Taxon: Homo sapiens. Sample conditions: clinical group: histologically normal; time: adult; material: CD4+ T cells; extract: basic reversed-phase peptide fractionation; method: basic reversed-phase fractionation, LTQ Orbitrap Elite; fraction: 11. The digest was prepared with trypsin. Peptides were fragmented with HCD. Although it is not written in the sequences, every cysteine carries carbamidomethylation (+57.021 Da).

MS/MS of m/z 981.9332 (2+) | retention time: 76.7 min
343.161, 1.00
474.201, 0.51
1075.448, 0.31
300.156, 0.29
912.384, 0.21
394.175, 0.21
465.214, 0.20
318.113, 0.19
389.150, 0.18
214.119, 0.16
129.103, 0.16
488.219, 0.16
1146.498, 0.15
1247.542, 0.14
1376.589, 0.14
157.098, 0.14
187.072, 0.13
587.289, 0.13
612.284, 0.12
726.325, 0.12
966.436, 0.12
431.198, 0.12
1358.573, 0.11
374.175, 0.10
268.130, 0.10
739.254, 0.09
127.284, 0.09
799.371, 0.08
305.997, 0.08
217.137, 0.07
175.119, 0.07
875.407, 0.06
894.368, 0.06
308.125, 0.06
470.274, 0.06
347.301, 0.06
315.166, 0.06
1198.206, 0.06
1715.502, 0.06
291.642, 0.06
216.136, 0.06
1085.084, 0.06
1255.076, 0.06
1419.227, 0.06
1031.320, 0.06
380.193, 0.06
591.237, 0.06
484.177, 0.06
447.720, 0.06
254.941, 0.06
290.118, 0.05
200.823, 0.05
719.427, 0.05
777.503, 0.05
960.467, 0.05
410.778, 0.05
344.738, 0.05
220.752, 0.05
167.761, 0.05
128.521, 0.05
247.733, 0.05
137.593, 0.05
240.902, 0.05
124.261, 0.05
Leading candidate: (+43.01)-LGEMIETAYGENFACSK, probability 99%
Formula: C83H127N21O30S2
Calculated monoisotopic mass: 1961.8499 Da
Precursor mass error: +1.0 ppm
Backbone bonds with an ion: 13 of 16
Organism: Homo sapiens
Observed mass: 1961.852 Da
Order not shown by the fragments: G10-E11, C15-K17
Ion assignments: y3 394.175; y4 465.214; y5 612.284; y6 726.325; y8 912.384; y9 1075.448; y10 1146.498; y11 1247.542; y12 1376.589; b1 157.098; b2 214.119; b3 343.161; b4 474.201; b5 587.289; y2-H2O 216.136; y8-H2O 894.368; y12-H2O 1358.573; b7-H2O 799.371; a1 129.103; a3 315.166; internal-GE 187.072; internal-GEM 318.113; internal-EMI 374.175; internal-GEMI 431.198